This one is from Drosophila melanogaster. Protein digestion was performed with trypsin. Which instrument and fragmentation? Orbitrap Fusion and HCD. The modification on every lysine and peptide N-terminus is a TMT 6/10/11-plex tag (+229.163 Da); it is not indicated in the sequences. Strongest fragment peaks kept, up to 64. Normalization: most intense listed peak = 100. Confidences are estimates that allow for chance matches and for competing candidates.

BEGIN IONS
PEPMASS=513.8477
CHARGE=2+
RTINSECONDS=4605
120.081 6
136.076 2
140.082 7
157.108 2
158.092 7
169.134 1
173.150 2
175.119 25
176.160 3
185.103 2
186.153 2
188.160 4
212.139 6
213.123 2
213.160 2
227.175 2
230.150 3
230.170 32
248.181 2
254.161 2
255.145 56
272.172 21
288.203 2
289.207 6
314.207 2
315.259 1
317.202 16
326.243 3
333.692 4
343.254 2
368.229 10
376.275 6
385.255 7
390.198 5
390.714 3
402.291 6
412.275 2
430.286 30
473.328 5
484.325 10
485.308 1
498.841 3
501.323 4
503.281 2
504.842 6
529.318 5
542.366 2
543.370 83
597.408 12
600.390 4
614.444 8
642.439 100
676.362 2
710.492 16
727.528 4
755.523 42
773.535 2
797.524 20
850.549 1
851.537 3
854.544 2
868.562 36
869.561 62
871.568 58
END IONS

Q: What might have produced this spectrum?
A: SLLVLPR (prob. 99%)

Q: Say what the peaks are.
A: y1-H2O = 157.108, y1-NH3 = 158.092, y1 = 175.119, int. LV = 213.160, int. LL = 227.175, whole tag = 230.170, y2-H2O = 254.161, y2-NH3 = 255.145, y2 = 272.172, a1 = 289.207, b1 = 317.202, int. LLV = 326.243, y3-NH3 = 368.229, y3 = 385.255, a2 = 402.291, b2-H2O = 412.275, b2 = 430.286, y4 = 484.325, precursor-H2O^2+ = 504.842, b3 = 543.370, y5 = 597.408, a4 = 614.444, b4 = 642.439, y6 = 710.492, a5 = 727.528, b5 = 755.523